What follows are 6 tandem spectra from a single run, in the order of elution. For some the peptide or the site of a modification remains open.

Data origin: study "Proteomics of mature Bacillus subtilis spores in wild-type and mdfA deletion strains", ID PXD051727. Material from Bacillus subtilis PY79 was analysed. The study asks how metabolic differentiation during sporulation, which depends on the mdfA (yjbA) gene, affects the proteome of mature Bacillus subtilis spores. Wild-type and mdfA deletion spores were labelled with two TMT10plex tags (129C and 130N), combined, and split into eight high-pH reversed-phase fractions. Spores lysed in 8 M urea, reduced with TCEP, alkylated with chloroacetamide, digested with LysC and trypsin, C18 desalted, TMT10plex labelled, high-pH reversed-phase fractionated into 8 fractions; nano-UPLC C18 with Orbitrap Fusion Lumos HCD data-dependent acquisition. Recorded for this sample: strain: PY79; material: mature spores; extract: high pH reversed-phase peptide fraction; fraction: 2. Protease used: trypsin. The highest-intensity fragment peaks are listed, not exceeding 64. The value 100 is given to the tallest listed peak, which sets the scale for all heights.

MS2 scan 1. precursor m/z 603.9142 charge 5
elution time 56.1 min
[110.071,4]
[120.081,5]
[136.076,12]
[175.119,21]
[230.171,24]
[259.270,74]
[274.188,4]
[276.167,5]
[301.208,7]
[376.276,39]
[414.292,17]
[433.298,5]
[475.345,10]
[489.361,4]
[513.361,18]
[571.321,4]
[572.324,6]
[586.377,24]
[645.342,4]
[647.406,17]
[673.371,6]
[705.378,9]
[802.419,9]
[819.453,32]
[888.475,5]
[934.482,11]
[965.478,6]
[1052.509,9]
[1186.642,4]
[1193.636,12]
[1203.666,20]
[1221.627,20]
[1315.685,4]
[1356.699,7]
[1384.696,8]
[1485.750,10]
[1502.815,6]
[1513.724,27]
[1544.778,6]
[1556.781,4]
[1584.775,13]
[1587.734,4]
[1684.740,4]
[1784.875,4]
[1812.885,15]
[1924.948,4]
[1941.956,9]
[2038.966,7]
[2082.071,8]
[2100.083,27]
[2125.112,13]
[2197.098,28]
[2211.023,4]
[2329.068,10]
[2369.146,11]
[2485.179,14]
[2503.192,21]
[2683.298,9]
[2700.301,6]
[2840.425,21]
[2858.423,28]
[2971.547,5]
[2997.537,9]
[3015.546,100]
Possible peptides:
#1 (tmt)-ALVPSGASTGEYEAVELRDGDK(tmt)DR + a sodium ion in place of a proton (+21.982 Da) (site open) (0.90)
Taxon: Bacillus subtilis; Precursor neutral mass: 3014.535 Da
Fragment annotation: precursor at 3015.546, y(5) at 819.453, b(19) at 2197.098, b(13) at 1513.724, cleaved tag at 230.171, y(21) at 2503.192, y(1) at 175.119, b(11) at 1221.627, y(8) at 1203.666, b(3) at 513.361, y(3) at 647.406, b(2) at 414.292, b(16) at 1812.885, y(21)-H2O at 2485.179, b(14) at 1584.775, imm. Y at 136.076, a(11) at 1193.636, y(6) at 934.482, b(21) at 2369.146, a(13) at 1485.750, y(16)²⁺ at 1052.509, y(5)-NH3 at 802.419, b(18) at 2082.071, b(12) at 1384.696, a(12) at 1356.699, b(1) at 301.208, y(11) at 1502.815, int(DGDK(tmt)) at 645.342, y(9)-NH3 at 1315.685, a(14) at 1556.781, y(8)-NH3 at 1186.642

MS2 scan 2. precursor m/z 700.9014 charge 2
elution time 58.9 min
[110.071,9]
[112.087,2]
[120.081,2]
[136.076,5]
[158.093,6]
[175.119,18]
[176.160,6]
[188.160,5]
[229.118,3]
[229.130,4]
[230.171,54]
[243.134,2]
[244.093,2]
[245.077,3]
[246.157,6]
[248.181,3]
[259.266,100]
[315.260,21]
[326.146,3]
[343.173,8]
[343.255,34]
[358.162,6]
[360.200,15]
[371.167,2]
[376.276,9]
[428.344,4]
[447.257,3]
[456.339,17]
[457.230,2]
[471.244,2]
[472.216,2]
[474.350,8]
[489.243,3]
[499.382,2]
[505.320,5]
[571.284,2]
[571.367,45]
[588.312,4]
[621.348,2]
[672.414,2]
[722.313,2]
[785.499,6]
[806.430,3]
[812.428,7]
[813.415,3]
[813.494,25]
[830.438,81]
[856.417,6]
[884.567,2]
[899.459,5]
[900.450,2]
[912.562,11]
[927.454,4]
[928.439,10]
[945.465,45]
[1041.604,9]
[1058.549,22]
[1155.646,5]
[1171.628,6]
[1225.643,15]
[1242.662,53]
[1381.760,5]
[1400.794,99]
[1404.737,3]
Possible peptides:
#1 (tmt)-LLN(deam)EIVENAR (0.99)
Precursor error: +0.6 ppm; Share of listed intensity explained: 69%; Precursor neutral mass: 1399.788 Da
Fragment annotation: precursor at 1400.794, y(7) at 830.438, cleaved tag at 230.171, b(3) at 571.367, y(8) at 945.465, b(1) at 343.255, b(5) at 813.494, y(9) at 1058.549, a(1) at 315.260, y(1) at 175.119, b(2) at 456.339, y(3) at 360.200, b(6) at 912.562, y(8)-NH3 at 928.439, b(7) at 1041.604, y(3)-NH3 at 343.173, y(7)-H2O at 812.428, y(1)-NH3 at 158.093, int(LN(deam)E) at 358.162, y(2) at 246.157, a(5) at 785.499, b(8) at 1155.646, y(5) at 588.312, y(2)-NH3 at 229.130, a(2) at 428.344, y(8)-H2O at 927.454, int(LN(deam)) at 229.118, y(7)-NH3 at 813.415, y(4) at 489.243, int(N(deam)E) at 245.077, a(6) at 884.567, int(EI) at 243.134, int(LN(deam)EI) at 471.244, int(N(deam)EIV) at 457.230, int(EN) at 244.093, y(4)-NH3 at 472.216, y(5)-NH3 at 571.284, imm. R-NH3 at 112.087

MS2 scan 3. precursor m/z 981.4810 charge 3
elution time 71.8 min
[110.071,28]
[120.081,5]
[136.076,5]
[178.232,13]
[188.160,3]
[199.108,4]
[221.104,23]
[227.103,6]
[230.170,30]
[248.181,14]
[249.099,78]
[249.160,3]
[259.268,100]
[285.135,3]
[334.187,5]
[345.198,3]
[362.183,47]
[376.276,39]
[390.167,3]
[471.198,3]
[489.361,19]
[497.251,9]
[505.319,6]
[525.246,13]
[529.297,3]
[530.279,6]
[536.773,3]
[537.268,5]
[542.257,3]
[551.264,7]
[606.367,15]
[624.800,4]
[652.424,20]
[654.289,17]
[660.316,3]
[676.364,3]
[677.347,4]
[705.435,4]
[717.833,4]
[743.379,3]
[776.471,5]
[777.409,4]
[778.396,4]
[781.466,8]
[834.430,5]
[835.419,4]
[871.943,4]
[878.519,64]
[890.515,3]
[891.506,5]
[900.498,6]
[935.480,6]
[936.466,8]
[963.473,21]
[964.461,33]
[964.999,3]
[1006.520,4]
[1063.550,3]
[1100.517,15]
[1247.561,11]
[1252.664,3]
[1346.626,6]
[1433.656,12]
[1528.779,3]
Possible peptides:
#1 (tmt)-N(deam)ANFTGEHFADQEFDVNAVTEK(tmt) (0.90)
#2 (tmt)-NAN(deam)FTGEHFADQEFDVNAVTEK(tmt) (0.05)
Too few site-determining ions to place the modification firmly.
Precursor error: +2.6 ppm; Share of listed intensity explained: 27%; Taxon: Bacillus subtilis; Precursor neutral mass: 2941.421 Da
Fragment annotation for the leading candidate: y(1) at 376.276, b(7) at 964.461, cleaved tag at 230.170, imm. H at 110.071, y(3) at 606.367, a(7) at 936.466, b(8)²⁺ at 551.264, b(3) at 530.279, y(2) at 505.319, y(5) at 776.471, imm. F at 120.081, y(4) at 705.435, b(9)²⁺ at 624.800, b(11)²⁺ at 717.833, b(4) at 677.347, b(6) at 835.419, b(5) at 778.396, b(10)²⁺ at 660.316, y(6) at 890.515, int(GEHF) at 471.198, b(8)-H2O²⁺ at 542.257, b(1) at 345.198

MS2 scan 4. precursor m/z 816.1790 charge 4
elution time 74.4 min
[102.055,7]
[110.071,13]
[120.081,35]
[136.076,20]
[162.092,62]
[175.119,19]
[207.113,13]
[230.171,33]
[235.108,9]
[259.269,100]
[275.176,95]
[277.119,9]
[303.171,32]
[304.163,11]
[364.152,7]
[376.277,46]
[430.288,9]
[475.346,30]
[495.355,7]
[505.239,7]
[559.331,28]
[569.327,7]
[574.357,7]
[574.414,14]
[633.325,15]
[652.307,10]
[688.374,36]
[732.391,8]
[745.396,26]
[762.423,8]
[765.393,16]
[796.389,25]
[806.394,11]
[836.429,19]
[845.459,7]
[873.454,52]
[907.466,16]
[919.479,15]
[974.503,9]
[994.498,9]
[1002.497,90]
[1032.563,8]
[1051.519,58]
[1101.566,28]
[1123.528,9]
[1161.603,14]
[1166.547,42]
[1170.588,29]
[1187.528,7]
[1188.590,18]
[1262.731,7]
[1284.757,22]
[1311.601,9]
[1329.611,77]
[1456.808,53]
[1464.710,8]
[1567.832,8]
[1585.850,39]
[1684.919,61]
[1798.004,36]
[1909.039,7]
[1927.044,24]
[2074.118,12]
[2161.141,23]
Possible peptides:
#1 (tmt)-SLEEGQEVSFEIVEGN(deam)RGPQASNVVK(tmt) (0.50)
#2 (tmt)-SLEEGQEVSFEIVEGNRGPQASN(deam)VVK(tmt) (0.40)
Too few site-determining ions to place the modification firmly.
Taxon: Bacillus subtilis; Precursor neutral mass: 3260.687 Da
Fragment annotation for the leading candidate: b(7) at 1002.497, y(14) at 1684.919, y(12) at 1456.808, b(6) at 873.454, y(1) at 376.277, y(13) at 1585.850, y(15) at 1798.004, b(4) at 688.374, imm. F at 120.081, cleaved tag at 230.171, y(2) at 475.346, b(9)-H2O at 1170.588, b(3) at 559.331, b(8) at 1101.566, b(5) at 745.396, y(16) at 1927.044, y(18) at 2161.141, y(10) at 1284.757, b(9) at 1188.590, y(3) at 574.414, int(SF-CO) at 207.113, y(17) at 2074.118, int(FE) at 277.119, int(SF) at 235.108, b(2) at 430.288, a(7) at 974.503, b(11) at 1464.710, y(13)-H2O at 1567.832, imm. E at 102.055, int(SFE) at 364.152, y(16)-H2O at 1909.039, a(6) at 845.459

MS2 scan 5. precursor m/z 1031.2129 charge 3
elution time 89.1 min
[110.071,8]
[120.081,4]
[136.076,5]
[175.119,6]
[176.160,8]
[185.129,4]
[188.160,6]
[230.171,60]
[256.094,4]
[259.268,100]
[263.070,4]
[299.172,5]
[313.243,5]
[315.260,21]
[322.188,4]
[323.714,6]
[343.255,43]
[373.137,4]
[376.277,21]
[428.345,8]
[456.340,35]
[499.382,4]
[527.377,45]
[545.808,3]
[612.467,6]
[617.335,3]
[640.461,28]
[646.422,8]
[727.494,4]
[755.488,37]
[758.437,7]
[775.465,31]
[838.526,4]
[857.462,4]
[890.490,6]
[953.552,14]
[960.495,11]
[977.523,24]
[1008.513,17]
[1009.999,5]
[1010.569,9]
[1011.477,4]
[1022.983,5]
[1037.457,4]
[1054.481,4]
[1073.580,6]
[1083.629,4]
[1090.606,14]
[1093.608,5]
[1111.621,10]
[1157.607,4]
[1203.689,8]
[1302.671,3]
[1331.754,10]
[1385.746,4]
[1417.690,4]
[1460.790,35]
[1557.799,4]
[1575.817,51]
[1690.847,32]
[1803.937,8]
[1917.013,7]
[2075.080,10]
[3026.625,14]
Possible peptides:
#1 (tmt)-LIAIDM(ox)DGTLLN(deam)DEQLISDENRK(tmt) (0.99)
Precursor error: +0.3 ppm; Share of listed intensity explained: 73%; Taxon: Bacillus subtilis; Precursor neutral mass: 3090.617 Da
Fragment annotation: cleaved tag at 230.171, y(11) at 1575.817, b(3) at 527.377, b(1) at 343.255, b(5) at 755.488, y(10) at 1460.790, b(2) at 456.340, y(12) at 1690.847, y(4) at 775.465, b(4) at 640.461, y(6) at 977.523, a(1) at 315.260, y(1) at 376.277, y(7) at 1090.606, b(7)-CH4SO at 953.552, y(6)-NH3 at 960.495, y(16) at 2075.080, b(9)-CH4SO at 1111.621, y(9) at 1331.754, b(8)-CH4SO at 1010.569, a(2) at 428.345, y(8) at 1203.689, y(3) at 646.422, y(13) at 1803.937, y(4)-NH3 at 758.437, y(14) at 1917.013, y(7)-NH3 at 1073.580, y(3)²⁺ at 323.714, y(5) at 890.490, a(4) at 612.467, b(9)-H2O at 1157.607, a(5) at 727.494, b(6)-CH4SO at 838.526, int(DM(ox)) at 263.070, int(IA) at 185.129, a(3) at 499.382, y(11)-H2O at 1557.799, int(DEQ) at 373.137, y(7)²⁺ at 545.808

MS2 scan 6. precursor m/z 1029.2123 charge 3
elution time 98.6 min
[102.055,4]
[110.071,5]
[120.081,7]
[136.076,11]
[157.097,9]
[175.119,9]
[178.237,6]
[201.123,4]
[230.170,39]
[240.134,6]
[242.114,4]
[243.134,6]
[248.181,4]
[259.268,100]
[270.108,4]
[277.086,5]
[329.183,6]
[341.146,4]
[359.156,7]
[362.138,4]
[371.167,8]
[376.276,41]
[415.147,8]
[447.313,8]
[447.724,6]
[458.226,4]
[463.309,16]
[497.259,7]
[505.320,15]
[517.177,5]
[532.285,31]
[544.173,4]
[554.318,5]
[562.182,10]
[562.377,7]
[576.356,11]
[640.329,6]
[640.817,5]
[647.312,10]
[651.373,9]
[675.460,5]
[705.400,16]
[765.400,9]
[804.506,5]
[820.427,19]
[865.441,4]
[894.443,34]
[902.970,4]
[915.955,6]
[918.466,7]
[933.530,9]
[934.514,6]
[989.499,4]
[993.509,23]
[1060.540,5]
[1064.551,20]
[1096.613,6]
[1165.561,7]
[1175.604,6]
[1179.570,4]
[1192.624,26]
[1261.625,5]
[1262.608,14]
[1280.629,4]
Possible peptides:
#1 (tmt)-YATAEEVANTIVFLASDAASAIN(deam)GTAQR at M+1 (0.90)
Share of listed intensity explained: 33%; Taxon: Bacillus subtilis; Precursor neutral mass: 3084.615 Da (M+1 peak)
Fragment annotation: cleaved tag at 230.170, b(6) at 894.443, y(5) at 532.285, b(7) at 993.509, b(8) at 1064.551, y(13) at 1262.608, imm. Y at 136.076, y(6) at 647.312, y(1) at 175.119, b(5) at 765.400, y(9) at 918.466, imm. F at 120.081, int(NTI) at 329.183, b(10)-H2O at 1261.625, y(11) at 1060.540, y(10) at 989.499, imm. E at 102.055